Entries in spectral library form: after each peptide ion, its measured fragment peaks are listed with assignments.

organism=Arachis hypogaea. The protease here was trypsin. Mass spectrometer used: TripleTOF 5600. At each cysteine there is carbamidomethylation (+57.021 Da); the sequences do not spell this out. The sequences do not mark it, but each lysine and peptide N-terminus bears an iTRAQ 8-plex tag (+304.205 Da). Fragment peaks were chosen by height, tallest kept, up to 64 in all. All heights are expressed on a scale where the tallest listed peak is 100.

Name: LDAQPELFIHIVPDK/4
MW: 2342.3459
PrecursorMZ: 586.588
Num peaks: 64
110.072 25 imm H
136.076 3
141.098 8
143.102 11
145.099 4
145.107 7
147.107 6
159.075 7 int DA-28
178.135 3
187.071 4 int DA
199.109 10
200.106 4
201.182 25
203.185 7
219.191 13
221.195 5
223.155 8 int IH-28
227.103 29 int PE
233.165 3
243.134 4 int EL
251.149 12 int IH
299.106 4
304.223 4
305.209 10
305.211 15 whole tag
332.205 10 y3^2
338.132 3
340.187 21
364.231 4 int IHI
390.289 3
390.308 3 a1
398.212 7
398.227 6
418.293 31 b1
445.210 3
451.316 24 y1
459.251 7
483.307 3
487.254 16 int PELF
511.303 4
532.305 5
533.320 100 b2
566.323 3
566.345 9 y2
572.353 4
600.335 8 int PELFI
604.355 20 b3
604.385 4
621.376 6
621.397 5
663.391 43 y3
704.418 4 a4
709.391 4
732.410 12 b4
732.436 5
737.386 12
737.389 4 int PELFIH
737.413 8
762.443 7
762.464 14 y4
806.463 5 y11^2
850.482 6
875.533 5 y5
1012.580 3
ID confidence: 0.99